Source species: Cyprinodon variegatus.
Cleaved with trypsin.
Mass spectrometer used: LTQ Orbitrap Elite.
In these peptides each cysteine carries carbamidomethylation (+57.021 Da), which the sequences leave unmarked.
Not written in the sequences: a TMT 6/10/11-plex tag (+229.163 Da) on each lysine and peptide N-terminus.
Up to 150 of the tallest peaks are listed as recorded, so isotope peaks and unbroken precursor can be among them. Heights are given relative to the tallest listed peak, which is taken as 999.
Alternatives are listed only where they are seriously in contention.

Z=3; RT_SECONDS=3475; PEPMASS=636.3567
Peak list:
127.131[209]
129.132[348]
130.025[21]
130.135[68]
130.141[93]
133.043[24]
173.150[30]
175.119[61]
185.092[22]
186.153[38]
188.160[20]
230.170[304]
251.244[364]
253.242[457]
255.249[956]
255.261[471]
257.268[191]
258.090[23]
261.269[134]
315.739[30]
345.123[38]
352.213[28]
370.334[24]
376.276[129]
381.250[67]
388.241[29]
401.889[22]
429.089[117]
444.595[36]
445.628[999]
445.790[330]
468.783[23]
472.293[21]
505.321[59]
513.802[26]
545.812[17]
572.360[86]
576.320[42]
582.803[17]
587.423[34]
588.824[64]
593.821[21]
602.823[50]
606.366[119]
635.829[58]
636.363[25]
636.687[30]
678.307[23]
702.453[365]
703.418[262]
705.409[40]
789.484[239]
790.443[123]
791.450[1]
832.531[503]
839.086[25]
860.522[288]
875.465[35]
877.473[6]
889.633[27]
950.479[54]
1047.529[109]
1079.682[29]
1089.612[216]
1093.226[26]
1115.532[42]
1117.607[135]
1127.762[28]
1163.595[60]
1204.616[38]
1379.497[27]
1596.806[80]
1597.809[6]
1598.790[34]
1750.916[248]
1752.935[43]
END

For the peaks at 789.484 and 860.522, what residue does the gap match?
The residue matching the gap of 71.038 is alanine (A), residue mass 71.037.

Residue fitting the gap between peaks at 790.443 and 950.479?
The residue matching the gap of 160.036 is cysteine (C) with carbamidomethylation, residue mass 160.031.

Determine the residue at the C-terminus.
Lysine (K)

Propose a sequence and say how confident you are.
KDSAPCSPTEK
Est. probability: 99%

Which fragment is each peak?
127.131 reporter ion, 129.132 reporter ion, 130.135 reporter ion, 130.141 reporter ion, 133.043 Imm-C(cam), 230.170 intact tag, 345.123 internal PCS, 352.213 y4^2, 376.276 y1, 505.321 y2, 587.423 b1, 593.821 b7-H2O^2, 602.823 b7^2, 606.366 y3, 702.453 b2, 703.418 y4, 789.484 b3, 790.443 y5, 791.450 y5 iso1, 832.531 a4, 860.522 b4, 950.479 y6, 1047.529 y7, 1089.612 a6, 1117.607 b6

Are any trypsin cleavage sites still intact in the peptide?
1, on the C-terminal side of K1.

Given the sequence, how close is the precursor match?
Error +2.3 ppm vs. calculated m/z 636.3552.